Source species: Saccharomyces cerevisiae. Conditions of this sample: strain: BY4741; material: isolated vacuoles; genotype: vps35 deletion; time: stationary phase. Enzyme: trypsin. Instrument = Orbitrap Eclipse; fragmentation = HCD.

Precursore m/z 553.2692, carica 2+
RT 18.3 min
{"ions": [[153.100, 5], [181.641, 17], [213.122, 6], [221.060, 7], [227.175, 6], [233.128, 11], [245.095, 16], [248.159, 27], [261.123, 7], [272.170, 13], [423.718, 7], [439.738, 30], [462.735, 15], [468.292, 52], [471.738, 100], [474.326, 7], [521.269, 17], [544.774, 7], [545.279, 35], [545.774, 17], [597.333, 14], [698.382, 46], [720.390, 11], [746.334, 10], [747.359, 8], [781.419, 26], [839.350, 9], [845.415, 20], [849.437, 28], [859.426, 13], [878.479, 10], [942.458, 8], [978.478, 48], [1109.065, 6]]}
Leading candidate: YPM[Oxidation]TEPVPR (prob. 99%)
Backbone bonds with an ion: 6 of 8 | Protein: Sphingoid long chain base kinase 4 (LCB4, Q12246) | Protein positions: 486-494 | Protein's organism: Saccharomyces cerevisiae
Fragment matches: 233.128 -> a2+, 245.095 -> internal-PM[Oxidation], 261.123 -> b2+, 272.170 -> y2+, 439.738 -> y8-CH4SO++, 462.735 -> y8-H2O++, 468.292 -> y4+, 471.738 -> y8++, 521.269 -> parent-CH4SO++, 597.333 -> y5+, 698.382 -> y6+, 781.419 -> y7-CH4SO+, 845.415 -> y7+